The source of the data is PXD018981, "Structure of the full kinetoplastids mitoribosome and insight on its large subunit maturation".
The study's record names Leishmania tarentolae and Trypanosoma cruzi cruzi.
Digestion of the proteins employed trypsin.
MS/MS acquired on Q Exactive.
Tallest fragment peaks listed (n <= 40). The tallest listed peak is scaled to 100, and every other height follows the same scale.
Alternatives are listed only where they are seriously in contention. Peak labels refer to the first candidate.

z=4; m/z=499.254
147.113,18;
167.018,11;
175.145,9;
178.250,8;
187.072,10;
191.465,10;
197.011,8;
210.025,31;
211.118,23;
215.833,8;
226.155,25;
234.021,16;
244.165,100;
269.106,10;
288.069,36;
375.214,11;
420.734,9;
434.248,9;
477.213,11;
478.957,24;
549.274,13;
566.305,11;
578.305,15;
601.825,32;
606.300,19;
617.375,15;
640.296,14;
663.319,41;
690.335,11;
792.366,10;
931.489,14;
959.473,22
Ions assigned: 147.113 y1+; 187.072 int(GE); 211.118 b2-NH3+; 226.155 y2-H2O+; 244.165 y2+; 375.214 b3+; 549.274 b5+; 566.305 y9++; 578.305 a6+; 601.825 y10++; 606.300 b6+; 640.296 b12++; 663.319 b7+; 792.366 b8+
Peptide: ARFSSGGEAMREVQMIPK
Match confidence: 50%
Other candidates: ARFSSGGEAMREVQMLPK, probability 50%
Measured neutral mass: 1992.987 Da